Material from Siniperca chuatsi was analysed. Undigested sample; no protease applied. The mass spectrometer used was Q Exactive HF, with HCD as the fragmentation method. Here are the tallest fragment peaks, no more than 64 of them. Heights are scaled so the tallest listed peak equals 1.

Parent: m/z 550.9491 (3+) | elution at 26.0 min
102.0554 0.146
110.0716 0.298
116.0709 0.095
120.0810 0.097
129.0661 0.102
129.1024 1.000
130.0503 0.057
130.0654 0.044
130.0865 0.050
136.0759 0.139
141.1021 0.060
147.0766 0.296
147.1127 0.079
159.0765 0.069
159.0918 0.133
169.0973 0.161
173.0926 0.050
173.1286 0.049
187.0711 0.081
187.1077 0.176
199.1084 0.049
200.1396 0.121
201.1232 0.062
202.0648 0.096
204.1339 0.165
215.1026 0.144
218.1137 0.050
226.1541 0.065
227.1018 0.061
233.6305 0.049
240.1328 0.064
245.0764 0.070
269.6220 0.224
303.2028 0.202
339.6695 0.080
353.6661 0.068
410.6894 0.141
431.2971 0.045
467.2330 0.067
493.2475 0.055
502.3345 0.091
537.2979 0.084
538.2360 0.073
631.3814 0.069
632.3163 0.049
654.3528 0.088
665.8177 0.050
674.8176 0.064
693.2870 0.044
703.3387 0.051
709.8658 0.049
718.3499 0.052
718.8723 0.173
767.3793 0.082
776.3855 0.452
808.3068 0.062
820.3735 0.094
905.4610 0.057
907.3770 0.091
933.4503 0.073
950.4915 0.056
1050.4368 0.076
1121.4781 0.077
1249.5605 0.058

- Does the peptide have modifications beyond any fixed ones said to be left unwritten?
  No modifications to list.

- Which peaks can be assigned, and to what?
  147.11 y1+ +K, 204.13 y2+ +G, 303.20 y3+ +V, 431.30 y4+ +K, 502.33 y5+ +A, 631.38 y6+ +E, 654.35 y11++, 718.87 y12++ +E, 776.39 y13++ +D, 215.10 b2+ +VD, 907.38 b7+, 674.82 b11++, 129.10 y1-H2O+, 130.09 y1-NH3+, 709.87 y12-H2O++, 767.38 y13-H2O++, 665.82 b11-H2O++, 187.11 a2+, 102.06 imm E, 136.08 imm Y

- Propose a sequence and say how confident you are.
  VDEERYDLEAKVGK (firm)

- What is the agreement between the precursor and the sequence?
  Computed m/z 550.9493, giving -0.4 ppm error.

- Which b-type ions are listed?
  b2, b7 and b11.

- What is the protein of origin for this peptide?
  Troponin I (B9VJM2), residues 71 to 84.

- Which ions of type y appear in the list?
  y1, y2, y3, y4, y5, y6, y11, y12 and y13.